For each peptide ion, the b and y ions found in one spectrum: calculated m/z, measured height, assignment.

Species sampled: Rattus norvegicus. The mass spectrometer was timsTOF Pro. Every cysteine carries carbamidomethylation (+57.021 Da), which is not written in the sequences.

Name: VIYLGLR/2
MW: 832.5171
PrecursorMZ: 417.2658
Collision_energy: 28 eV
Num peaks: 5
288.20 67 y2
345.22 55 y3
458.31 34 y4
621.37 100 y5
734.46 98 y6

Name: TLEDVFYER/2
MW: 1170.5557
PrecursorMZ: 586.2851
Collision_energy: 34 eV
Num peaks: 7
215.14 77 b2
467.22 100 y3
614.29 64 y4
713.36 73 y5
828.39 81 y6
957.43 99 y7
1070.52 50 y8

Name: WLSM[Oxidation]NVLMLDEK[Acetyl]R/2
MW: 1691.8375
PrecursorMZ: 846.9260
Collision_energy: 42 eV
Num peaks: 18
300.17 36 b2
345.22 25 y2
387.20 27 b3
474.27 27 y3
534.24 43 b4
589.29 52 y4
648.28 31 b5
702.38 100 y5
747.35 39 b6
833.42 45 y6
860.43 26 b7
946.50 61 y7
991.47 34 b8
1045.57 22 y8
1159.61 13 y9
1219.58 13 b10
1306.65 19 y10
1393.68 17 y11

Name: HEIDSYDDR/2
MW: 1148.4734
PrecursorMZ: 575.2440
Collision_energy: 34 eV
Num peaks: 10
290.15 87 y2
405.17 56 y3
495.22 100 b4
655.27 60 y5
745.32 57 b6
770.30 71 y6
860.34 41 b7
883.38 69 y7
975.37 39 b8
1012.42 46 y8

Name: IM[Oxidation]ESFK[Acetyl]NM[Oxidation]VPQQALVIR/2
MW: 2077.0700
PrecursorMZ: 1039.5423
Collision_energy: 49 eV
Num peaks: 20
261.13 16 b2
288.20 52 y2
387.27 61 y3
390.17 68 b3
477.20 67 b4
500.36 69 y4
571.39 76 y5
624.27 75 b5
699.45 49 y6
794.38 75 b6
827.51 39 y7
908.42 22 b7
924.56 100 y8
1023.63 41 y9
1055.45 36 b8
1154.52 73 b9
1170.67 19 y10
1284.71 8 y11
1379.63 47 b11
1454.81 8 y12

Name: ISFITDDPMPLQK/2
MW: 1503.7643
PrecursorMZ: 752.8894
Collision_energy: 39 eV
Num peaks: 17
275.17 16 y2
348.19 68 b3
388.26 41 y3
461.28 41 b4
485.31 41 y4
562.32 25 b5
616.35 100 y5
677.35 30 b6
713.40 52 y6
792.38 24 b7
828.43 61 y7
943.46 55 y8
1020.47 33 b9
1044.50 42 y9
1117.52 18 b10
1157.59 58 y10
1391.69 24 y12

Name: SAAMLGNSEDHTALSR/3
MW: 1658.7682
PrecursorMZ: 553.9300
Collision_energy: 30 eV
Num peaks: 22
230.11 51 b3
361.15 18 b4
375.24 25 y3
400.21 15 y7++
446.27 18 y4
464.73 32 y8++
474.24 21 b5
508.24 34 y9++
547.32 19 y5
557.24 17 b11++
565.27 26 y10++
593.78 100 y11++
650.32 67 y12++
684.38 19 y6
715.84 43 y13++
743.34 18 b15++
751.36 84 y14++
799.41 15 y7
928.45 14 y8
1015.48 3 y9
1129.52 18 y10
1186.54 12 y11

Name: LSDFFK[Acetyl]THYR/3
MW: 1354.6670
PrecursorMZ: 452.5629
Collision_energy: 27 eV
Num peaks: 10
338.18 54 y2
447.24 100 y6++
475.24 70 y3
520.77 77 y7++
576.29 42 y4
578.28 87 y8++
621.80 57 y9++
746.39 25 y5
893.46 39 y6
1040.53 16 y7